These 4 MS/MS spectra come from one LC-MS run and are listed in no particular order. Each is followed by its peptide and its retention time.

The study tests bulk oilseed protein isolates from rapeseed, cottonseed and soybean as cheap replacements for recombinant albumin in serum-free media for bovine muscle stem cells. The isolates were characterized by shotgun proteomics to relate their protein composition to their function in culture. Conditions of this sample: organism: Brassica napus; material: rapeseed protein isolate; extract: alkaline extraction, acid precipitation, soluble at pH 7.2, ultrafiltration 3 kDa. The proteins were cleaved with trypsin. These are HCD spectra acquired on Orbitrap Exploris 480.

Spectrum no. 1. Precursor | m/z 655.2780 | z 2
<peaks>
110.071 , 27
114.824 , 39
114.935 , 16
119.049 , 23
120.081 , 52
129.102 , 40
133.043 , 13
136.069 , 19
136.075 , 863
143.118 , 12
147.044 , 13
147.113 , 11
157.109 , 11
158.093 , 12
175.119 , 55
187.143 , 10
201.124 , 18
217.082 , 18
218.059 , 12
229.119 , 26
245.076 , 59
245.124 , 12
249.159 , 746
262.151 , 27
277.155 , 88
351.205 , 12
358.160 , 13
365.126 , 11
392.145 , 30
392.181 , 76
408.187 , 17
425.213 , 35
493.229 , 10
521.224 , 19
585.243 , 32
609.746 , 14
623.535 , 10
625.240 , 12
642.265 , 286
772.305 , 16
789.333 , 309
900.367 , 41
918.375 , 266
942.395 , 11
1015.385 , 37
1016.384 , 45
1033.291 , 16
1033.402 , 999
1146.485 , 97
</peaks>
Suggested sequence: YIDEFGC(cam)YSR, near certain
Annotation:
immonium F: 120.081
immonium C(cam): 133.043
immonium Y: 136.075
y1-H2O+: 157.109
y1-NH3+: 158.093
y1+: 175.119
int ID-CO: 201.124
int DE-CO: 217.082
int GC(cam): 218.059
int ID: 229.119
int DE: 245.076
y2-NH3+: 245.124
a2+: 249.159
y2+: 262.151
b2+: 277.155
int IDE: 358.160
int FGC(cam): 365.126
int DEF: 392.145
b3+: 392.181
y3-NH3+: 408.187
y3+: 425.213
a4+: 493.229
b4+: 521.224
y4+: 585.243
y5-NH3+: 625.240
y5+: 642.265
y6-NH3+: 772.305
y6+: 789.333
y7-H2O+: 900.367
y7+: 918.375
y8-H2O+: 1015.385
y8-NH3+: 1016.384
y8+: 1033.402
y9+: 1146.485
Recorded at 44.4 min

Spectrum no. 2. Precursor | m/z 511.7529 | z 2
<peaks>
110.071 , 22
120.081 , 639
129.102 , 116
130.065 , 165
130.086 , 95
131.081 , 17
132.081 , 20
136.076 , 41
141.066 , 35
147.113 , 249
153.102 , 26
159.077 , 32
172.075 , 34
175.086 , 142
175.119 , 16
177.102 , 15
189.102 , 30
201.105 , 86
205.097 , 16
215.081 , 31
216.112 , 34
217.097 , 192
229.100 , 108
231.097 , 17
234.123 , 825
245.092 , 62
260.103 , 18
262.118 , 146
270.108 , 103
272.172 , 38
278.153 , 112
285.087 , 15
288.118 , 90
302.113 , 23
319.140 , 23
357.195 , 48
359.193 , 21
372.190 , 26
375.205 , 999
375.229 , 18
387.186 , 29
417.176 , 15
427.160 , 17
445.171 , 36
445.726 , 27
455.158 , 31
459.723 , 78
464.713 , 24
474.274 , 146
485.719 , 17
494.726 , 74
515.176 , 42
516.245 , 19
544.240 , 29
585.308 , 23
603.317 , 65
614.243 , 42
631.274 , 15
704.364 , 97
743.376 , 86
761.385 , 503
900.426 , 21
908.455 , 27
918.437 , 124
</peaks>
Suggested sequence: NFGTEVPMK, near certain
Annotation:
immonium F: 120.081
y1-H2O+: 129.102
y1-NH3+: 130.086
int GT-CO: 131.081
int GT-H2O: 141.066
y1+: 147.113
int GT: 159.077
int FG-CO: 177.102
int PM-CO: 201.105
int FG: 205.097
int PM: 229.100
int TE: 231.097
a2+: 234.123
b2-NH3+: 245.092
b2+: 262.118
int GTE-H2O: 270.108
y2+: 278.153
int GTE: 288.118
b3-NH3+: 302.113
b3+: 319.140
y3-H2O+: 357.195
y7-H2O++: 372.190
y3+: 375.205
int GTEV: 387.186
y8-H2O++: 445.726
y4+: 474.274
y5-H2O+: 585.308
y5+: 603.317
b6-NH3+: 631.274
y6+: 704.364
y7-H2O+: 743.376
y7+: 761.385
y8+: 908.455
Recorded at 39.8 min

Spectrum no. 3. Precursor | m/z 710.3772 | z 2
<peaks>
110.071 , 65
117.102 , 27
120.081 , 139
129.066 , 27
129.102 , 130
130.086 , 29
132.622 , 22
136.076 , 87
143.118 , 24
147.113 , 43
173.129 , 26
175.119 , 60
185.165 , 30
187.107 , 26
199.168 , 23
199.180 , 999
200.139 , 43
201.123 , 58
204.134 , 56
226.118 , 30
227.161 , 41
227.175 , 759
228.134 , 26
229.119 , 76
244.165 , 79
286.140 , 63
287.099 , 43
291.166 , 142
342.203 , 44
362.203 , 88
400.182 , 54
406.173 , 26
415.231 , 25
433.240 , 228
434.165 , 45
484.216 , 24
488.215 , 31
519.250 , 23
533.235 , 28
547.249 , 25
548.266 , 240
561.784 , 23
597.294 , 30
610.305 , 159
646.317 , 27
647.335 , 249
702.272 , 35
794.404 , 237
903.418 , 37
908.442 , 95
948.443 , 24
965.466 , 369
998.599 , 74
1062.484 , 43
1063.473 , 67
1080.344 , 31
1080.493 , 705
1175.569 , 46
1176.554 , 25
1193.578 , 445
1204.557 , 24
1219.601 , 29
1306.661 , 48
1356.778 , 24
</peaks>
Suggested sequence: LLIDGNFVDAASGK, near certain
Annotation:
immonium F: 120.081
y1-H2O+: 129.102
y1-NH3+: 130.086
y1+: 147.113
y2-NH3+: 187.107
a2+: 199.180
int ID-CO: 201.123
y2+: 204.134
b2+: 227.175
int ID: 229.119
int IDG: 286.140
int DGN: 287.099
y3+: 291.166
int LID: 342.203
y4+: 362.203
int IDGN: 400.182
y5-H2O+: 415.231
y5+: 433.240
int DGNF: 434.165
y6+: 548.266
y12++: 597.294
y7+: 647.335
y8+: 794.404
y9+: 908.442
y10-NH3+: 948.443
y10+: 965.466
y11-H2O+: 1062.484
y11-NH3+: 1063.473
y11+: 1080.493
y12-H2O+: 1175.569
y12-NH3+: 1176.554
y12+: 1193.578
y13+: 1306.661
Recorded at 54.2 min

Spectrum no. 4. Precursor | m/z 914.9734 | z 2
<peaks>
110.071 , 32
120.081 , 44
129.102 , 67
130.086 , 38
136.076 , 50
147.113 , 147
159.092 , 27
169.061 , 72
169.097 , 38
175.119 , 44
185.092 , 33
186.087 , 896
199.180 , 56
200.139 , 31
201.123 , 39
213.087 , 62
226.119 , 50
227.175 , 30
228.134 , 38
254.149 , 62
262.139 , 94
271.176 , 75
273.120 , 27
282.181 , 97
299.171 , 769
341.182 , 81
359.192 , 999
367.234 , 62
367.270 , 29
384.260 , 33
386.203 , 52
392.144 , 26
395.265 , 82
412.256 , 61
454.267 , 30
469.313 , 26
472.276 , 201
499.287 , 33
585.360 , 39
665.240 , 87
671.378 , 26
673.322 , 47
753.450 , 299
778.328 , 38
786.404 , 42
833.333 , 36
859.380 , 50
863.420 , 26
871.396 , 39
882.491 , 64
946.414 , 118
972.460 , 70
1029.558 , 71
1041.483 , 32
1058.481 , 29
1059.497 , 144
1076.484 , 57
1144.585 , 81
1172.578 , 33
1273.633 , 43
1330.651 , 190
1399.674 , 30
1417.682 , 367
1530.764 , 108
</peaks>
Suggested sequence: ANLLSGEDFEPALIPDK, near certain
Annotation:
immonium F: 120.081
y1-H2O+: 129.102
y1-NH3+: 130.086
y1+: 147.113
b2-NH3+: 169.061
int PA: 169.097
int PD-CO: 185.092
b2+: 186.087
int LL-CO: 199.180
int NL-CO: 200.139
int LS: 201.123
int PD: 213.087
int LL: 227.175
int NL: 228.134
y2+: 262.139
a3+: 271.176
int PAL: 282.181
b3+: 299.171
y3-H2O+: 341.182
y3+: 359.192
a4+: 384.260
int EDF: 392.144
int PALI: 395.265
b4+: 412.256
y4-H2O+: 454.267
y4+: 472.276
b5+: 499.287
y5+: 585.360
y7+: 753.450
y8+: 882.491
y9+: 1029.558
b10-H2O+: 1058.481
b10+: 1076.484
y10+: 1144.585
y11+: 1273.633
y12+: 1330.651
y13-H2O+: 1399.674
y13+: 1417.682
y14+: 1530.764
Recorded at 59.4 min